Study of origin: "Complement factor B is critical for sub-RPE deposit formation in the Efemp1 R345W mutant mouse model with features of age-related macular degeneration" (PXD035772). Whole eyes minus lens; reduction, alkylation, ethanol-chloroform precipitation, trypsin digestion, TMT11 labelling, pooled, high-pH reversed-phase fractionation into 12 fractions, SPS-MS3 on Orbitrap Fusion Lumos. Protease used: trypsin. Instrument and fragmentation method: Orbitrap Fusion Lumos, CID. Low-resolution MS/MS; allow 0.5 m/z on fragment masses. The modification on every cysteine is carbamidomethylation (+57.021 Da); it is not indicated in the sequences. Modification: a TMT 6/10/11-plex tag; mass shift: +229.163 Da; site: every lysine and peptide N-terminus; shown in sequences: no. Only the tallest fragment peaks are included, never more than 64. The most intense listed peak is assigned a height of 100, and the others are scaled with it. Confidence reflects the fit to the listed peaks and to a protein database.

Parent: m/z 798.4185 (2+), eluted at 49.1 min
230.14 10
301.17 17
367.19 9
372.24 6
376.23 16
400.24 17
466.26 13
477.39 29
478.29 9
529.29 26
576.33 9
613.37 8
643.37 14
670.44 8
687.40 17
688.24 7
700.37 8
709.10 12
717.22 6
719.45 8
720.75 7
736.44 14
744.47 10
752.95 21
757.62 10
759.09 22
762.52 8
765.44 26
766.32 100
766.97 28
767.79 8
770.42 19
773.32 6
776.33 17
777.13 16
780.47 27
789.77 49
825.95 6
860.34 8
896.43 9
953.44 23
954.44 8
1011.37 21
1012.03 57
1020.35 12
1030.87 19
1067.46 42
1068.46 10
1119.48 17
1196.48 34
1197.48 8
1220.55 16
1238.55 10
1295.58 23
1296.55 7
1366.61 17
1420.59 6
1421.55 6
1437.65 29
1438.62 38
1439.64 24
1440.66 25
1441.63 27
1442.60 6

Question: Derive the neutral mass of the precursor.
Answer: 1594.822 Da, which is the difference m/z − 1.00728 multiplied by 2.

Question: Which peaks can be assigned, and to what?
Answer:
376.23  y1+ +K
576.33  y3+ +VT
736.44  y4+ +C
896.43  y5+ +C
953.44  y6+ +G
1067.46  y7+ +N
1196.48  y8+ +E
1295.58  y9+ +V
301.17  b1+ +A
400.24  b2+ +V
529.29  b3+ +E
643.37  b4+ +N
700.37  b5+ +G
860.34  b6+ +C
1020.35  b7+ +C
1119.48  b8+ +V
1220.55  b9+ +T
719.45  y4-NH3+
372.24  a2+
477.39  y2+ or y6++
789.77  precursor-H2O++
954.44  y6+ iso1
1068.46  y7+ iso1
1197.48  y8+ iso1
1296.55  y9+ iso1

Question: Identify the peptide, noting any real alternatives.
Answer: AVENGCCVTK
Match confidence: 99%
Alternative assignments: none

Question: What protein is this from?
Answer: DNA (cytosine-5)-methyltransferase 3A (Dnmt3a, O88508), residues 127 to 136.